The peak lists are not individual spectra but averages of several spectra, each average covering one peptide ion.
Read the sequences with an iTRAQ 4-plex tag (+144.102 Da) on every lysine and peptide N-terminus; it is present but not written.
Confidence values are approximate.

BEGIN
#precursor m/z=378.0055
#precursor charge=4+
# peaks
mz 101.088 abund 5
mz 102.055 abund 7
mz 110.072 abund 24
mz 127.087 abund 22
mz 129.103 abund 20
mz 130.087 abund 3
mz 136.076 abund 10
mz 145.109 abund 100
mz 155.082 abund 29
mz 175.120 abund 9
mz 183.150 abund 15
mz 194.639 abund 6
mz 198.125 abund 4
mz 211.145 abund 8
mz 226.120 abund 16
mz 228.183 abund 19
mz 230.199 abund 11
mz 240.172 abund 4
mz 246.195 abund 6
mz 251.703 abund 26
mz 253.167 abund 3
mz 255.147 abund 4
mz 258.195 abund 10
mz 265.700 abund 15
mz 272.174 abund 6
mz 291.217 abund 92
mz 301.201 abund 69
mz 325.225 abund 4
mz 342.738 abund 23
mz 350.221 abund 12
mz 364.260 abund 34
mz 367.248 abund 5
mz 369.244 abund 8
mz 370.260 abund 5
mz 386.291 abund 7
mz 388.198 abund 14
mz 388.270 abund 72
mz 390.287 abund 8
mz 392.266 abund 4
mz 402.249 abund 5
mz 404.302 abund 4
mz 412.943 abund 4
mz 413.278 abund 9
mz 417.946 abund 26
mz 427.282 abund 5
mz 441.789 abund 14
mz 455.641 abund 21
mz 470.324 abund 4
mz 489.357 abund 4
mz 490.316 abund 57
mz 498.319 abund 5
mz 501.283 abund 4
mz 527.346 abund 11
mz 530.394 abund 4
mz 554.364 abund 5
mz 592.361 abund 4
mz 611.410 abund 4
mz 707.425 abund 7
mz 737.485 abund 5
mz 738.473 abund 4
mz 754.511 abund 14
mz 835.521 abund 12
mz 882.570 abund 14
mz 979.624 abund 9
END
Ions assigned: 127.087 = int. PG-CO, 145.109 = intact tag, 155.082 = int. PG, 183.150 = int. PL-CO, 194.639 = y2^2, 211.145 = int. PL, 226.120 = int. PGA, 230.199 = a1, 258.195 = b1, 265.700 = b2^2, 291.217 = y1, 342.738 = b4^2, 367.248 = int. PLR, 370.260 = y2-H2O, 388.270 = y2, 413.278 = y6^2, 417.946 = y9^3, 427.282 = int. KPG, 441.789 = y7^2, 490.316 = y8^2, 498.319 = int. KPGA, 527.346 = y3-NH3, 530.394 = b2, 592.361 = int. PGAPLR, 754.511 = y5, 882.570 = y7, 979.624 = y8
Peptide: LKPGAPLRPK
Confidence: 99%
Other contenders: none in contention
Molecular formula: C62[13C]9H125N18[15N]3O14; Calculated mass: 1507.9928 Da; Share of listed intensity explained: 60%; Bonds covered: 7 of 9; Order not fixed by the main ion series: P6-R8

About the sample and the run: Species sampled: Plasmodium falciparum. Ion dissociation was performed by HCD.